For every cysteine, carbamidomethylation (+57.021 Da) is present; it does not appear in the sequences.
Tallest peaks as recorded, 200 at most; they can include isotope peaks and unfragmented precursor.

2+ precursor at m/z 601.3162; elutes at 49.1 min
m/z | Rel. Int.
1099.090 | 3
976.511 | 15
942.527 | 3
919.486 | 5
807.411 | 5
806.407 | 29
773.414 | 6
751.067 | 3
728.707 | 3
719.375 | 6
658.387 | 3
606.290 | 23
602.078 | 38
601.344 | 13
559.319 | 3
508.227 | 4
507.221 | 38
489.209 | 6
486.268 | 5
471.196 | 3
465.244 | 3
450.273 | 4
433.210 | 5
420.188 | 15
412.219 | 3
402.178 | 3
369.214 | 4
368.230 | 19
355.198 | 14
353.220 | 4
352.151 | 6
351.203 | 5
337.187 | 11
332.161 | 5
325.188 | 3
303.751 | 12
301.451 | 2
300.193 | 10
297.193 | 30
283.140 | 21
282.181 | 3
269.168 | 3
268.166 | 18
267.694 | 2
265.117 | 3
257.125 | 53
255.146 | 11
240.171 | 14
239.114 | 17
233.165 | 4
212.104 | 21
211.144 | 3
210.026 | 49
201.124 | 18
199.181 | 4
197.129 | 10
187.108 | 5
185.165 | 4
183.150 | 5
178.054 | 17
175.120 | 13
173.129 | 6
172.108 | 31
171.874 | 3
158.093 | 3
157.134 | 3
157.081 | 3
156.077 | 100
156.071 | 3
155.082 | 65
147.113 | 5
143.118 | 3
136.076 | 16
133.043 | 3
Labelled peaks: 156.077 y1 +H; 257.125 y2 +T; 420.188 y3 +Y; 507.221 y4 +S; 606.290 y5 +V; 719.375 y6 +I; 806.407 y7 +S; 919.486 y8 +L; 976.511 y9 +G; 283.140 b4; 239.114 y2-H2O; 402.178 y3-H2O; 489.209 y4-H2O; 465.244 b6-H2O; 255.146 a4; 155.082 int(GP); 173.129 int(LS-CO); 187.108 int(VS); 201.124 int(LS); 212.104 int(GPG); 265.117 int(YT); 268.166 int(PGL); 282.181 int(SIV-H2O); 300.193 int(SIV); 325.188 int(GPGL); 352.151 int(SYT); 355.198 int(PGLS); 136.076 Imm-Y; 157.081 y1 isotope; 269.168 int(PGL) isotope; 508.227 y4 isotope; 807.411 y7 isotope
Proposed peptide: AGPGLSIVSYTH (99%)
Theoretical neutral mass: 1200.6139 Da; Error: +3.3 ppm; Cleavages seen: 9 of 11; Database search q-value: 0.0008; Observed mass: 1200.618 Da; Order not fixed by the main ion series: A1-P3

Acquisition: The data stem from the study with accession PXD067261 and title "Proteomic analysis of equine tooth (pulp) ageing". This sample is of Equus caballus origin. The proteins underwent trypsin digestion. Measured on Q Exactive HF.